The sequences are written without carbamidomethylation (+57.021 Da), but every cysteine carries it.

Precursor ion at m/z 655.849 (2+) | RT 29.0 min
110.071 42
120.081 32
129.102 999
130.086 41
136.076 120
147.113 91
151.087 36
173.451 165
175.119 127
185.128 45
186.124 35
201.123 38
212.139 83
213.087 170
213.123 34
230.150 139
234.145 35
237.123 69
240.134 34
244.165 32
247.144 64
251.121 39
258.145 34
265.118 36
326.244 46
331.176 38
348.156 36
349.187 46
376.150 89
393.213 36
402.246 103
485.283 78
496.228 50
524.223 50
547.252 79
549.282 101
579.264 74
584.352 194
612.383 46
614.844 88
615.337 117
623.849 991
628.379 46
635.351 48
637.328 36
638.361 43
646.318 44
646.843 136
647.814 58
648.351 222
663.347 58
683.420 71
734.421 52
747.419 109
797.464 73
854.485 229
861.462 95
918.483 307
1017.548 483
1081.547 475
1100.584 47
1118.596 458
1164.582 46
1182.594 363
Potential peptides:
* KTYGNVVM[Oxidation]GGLR (almost certain, 99%)
PTMs: oxidation on M8; Monoisotopic mass: 1309.6813 Da; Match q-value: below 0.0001; Precursor neutral mass: 1309.683 Da
Interpreted peaks:
136.076	immonium Y
175.119	y1
212.139	b2-H2O
213.123	b2-NH3
230.150	b2
393.213	b3
402.246	y4
485.283	y5-CH4SO
547.252	b5-NH3
549.282	y5
584.352	y6-CH4SO
623.849	precursor-CH4SO 2+
635.351	a6
646.318	b6-NH3
646.843	precursor-H2O 2+
648.351	y6
663.347	b6
683.420	y7-CH4SO
747.419	y7
797.464	y8-CH4SO
854.485	y9-CH4SO
861.462	y8
918.483	y9
1017.548	y10-CH4SO
1081.547	y10
1118.596	y11-CH4SO
1164.582	y11-H2O
1182.594	y11

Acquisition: Species listed for the study: Sulfurospirillum multivorans and Sulfurospirillum cavolei NBRC 109482. Proteomics of Sulfurospirillum multivorans and Sulfurospirillum cavolei to study fermentative hydrogen production. Cells were grown on pyruvate alone (fermentation) or pyruvate with fumarate as electron acceptor (respiration), and their proteomes were compared to identify the hydrogenase and enzymes involved in fermentation. Recorded for this sample: material: cells; extract: crude extract, short SDS gel cleanup. Protein digestion was performed with trypsin. Spectra from Orbitrap Fusion, fragmentation method HCD.